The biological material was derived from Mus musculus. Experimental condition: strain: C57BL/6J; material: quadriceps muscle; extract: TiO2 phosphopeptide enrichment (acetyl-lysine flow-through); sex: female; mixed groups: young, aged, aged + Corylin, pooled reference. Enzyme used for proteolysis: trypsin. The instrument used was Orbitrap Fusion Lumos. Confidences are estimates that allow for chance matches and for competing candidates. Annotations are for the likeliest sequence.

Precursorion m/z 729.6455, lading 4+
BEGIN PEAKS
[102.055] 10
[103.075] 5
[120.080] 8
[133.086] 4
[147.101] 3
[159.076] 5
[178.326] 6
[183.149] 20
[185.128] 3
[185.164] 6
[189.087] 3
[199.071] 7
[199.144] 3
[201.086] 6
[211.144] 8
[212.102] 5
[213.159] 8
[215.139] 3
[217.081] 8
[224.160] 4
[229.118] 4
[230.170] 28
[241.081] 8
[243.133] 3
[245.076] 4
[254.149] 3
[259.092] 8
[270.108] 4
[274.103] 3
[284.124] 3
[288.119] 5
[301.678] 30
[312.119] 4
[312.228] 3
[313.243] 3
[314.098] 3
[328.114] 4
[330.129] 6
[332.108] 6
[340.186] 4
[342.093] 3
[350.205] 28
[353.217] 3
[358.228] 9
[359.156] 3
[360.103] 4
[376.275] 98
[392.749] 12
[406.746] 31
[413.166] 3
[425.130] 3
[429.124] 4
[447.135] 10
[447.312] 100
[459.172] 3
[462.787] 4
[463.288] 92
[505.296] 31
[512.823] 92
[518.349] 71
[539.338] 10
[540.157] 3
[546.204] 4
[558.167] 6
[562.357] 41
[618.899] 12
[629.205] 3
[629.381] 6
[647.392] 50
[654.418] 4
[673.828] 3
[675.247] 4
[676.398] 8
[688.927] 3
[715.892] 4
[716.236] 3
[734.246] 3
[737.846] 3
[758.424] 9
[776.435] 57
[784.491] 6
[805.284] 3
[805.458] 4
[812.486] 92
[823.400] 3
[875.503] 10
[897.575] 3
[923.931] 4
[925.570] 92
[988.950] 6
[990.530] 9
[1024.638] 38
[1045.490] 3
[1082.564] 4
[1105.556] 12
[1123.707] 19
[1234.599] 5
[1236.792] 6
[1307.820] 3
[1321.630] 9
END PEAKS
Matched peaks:
447.312 y2
376.275 y1
812.486 b5
925.570 b6
518.349 y3
776.435 y5
647.392 y4
1024.638 b7
505.296 b2
230.170 tag ion
183.149 int PI-CO
1123.707 b8
1105.556 y8
875.503 y6
447.135 int SEDD
102.055 imm(E)
758.424 y5-H2O
990.530 y7
358.228 b1
1321.630 y10
259.092 int EE
211.144 int PI
217.081 int ES
241.081 int EE-H2O
213.159 int LV
120.080 imm(F)
199.071 int ES-H2O
1236.792 b9
784.491 a5
201.086 int AE
332.108 int SED
629.381 y4-H2O
185.164 int LV-CO
330.129 int DDV
1234.599 y9
288.119 int SAE
159.076 int AS
229.118 int VE
224.160 y2++
360.103 int EDD
245.076 int ED
270.108 int SAE-H2O
342.093 int EDD-H2O
189.087 int ES-CO
1307.820 b10
314.098 int SED-H2O
459.172 int EDDV
312.228 int LVV
897.575 a6
359.156 int ASAE
199.144 int VV
185.128 int LA
Putative peptide: [+229.1629]-QFPPILVVLASAESEDDVEEAAK[+229.1629] (99%)
Mods: a TMT 6/10/11-plex tag on the N-terminus and a TMT 6/10/11-plex tag on K23
Theoretical neutral mass: 2914.5581 Da
Intensity explained: 65%
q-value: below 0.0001
Residues whose order the peaks leave open: P3-I5, S11-E13